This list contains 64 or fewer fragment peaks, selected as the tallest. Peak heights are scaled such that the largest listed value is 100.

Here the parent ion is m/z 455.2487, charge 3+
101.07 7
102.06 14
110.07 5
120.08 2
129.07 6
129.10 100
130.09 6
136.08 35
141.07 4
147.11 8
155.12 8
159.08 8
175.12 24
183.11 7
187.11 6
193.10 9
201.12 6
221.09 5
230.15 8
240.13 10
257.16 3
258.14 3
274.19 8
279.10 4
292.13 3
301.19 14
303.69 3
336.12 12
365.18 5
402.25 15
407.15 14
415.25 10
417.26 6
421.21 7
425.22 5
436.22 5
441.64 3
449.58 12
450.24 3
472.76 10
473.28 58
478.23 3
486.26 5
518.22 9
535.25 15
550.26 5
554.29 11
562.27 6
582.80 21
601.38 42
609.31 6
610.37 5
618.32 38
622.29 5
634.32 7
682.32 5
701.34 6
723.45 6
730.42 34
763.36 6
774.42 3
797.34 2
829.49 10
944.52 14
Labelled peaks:
y1 175.12
y2 274.19
y3 402.25
y4 473.28
y5 601.38
y5^2 301.19
y6 730.42
y7 829.49
y7^2 415.25
y8 944.52
y8^2 472.76
y9^2 554.29
y10^2 582.80
y11^2 618.32
b3 257.16
b5 535.25
b6 634.32
b7 763.36
y11-18^2 609.31
b2-17 183.11
b3-17 240.13
b3-18^2 120.08
b5-17 518.22
prec-17^3 449.58
internal AG 129.07
internal GY-28 193.10
internal GY 221.09
internal EK-28 230.15
internal EK 258.14
internal YD 279.10
internal AGY 292.13
internal GYD 336.12
internal AGYD 407.15
imm. Q 101.07
imm. E 102.06
imm. Y 136.08
Suggested sequence: KAGYDVEKAQVR (very high, 99%)
Chemical formula: C59H98N18O19
Mass error: -0.9 ppm
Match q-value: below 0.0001
Precursor neutral mass: 1362.724 Da

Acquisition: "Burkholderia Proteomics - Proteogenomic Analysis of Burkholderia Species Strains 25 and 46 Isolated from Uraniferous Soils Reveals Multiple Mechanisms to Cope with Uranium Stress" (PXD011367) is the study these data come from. Organism: Burkholderia sp. H5.7(2011). Conditions of this sample: strain: SRS-46; genome: SAMN08567954; material: cells; treatment: uranyl nitrate; dose: 1000 µM uranium; time: 1 day; medium: 4 M medium with 0.04% yeast extract. Proteolytic enzyme: trypsin. Recorded on Q Exactive.